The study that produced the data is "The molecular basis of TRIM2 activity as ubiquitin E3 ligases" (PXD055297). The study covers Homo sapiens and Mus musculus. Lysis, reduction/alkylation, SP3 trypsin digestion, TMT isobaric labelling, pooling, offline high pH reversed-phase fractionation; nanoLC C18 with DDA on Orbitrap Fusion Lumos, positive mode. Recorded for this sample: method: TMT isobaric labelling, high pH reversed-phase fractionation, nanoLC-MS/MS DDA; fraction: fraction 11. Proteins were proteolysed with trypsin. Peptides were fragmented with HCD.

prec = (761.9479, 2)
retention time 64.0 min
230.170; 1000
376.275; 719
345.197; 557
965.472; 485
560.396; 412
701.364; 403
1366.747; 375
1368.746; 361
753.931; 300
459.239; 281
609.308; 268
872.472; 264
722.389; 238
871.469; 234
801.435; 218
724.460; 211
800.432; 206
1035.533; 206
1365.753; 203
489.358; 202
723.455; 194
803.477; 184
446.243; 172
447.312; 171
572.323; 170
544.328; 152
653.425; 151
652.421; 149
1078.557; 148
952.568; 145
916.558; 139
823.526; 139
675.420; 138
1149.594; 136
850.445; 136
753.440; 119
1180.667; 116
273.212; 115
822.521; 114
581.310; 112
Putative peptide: [TMT6plex]-DNIEVAYLK[TMT6plex], probability 99%
Matched intensity: 44% | Cleavages seen: 8 of 8 | Species: Mus musculus | Order taken from the database: none
Ions assigned: 230.170 = tag ion | 376.275 = y(1) | 345.197 = b(1) | 701.364 = b(4) | 459.239 = b(2) | 871.469 = b(6) | 800.432 = b(5) | 489.358 = y(2) | 723.455 = y(4) | 572.323 = b(3) | 544.328 = a(3) | 652.421 = y(3) | 822.521 = y(5)
Probable second peptide in the scan: [TMT6plex]-DTYLQDLAK[TMT6plex]/2 at m/z 762.94, with 446.243 = b(2) | 447.312 = y(2) | 560.396 = y(3) | 609.308 = b(3) | 675.420 = y(4) | 722.389 = b(4) | 803.477 = y(5) | 850.445 = b(5) | 916.558 = y(6) | 965.472 = b(6) | 1078.557 = b(7) | 1149.594 = b(8) | 1180.667 = y(8)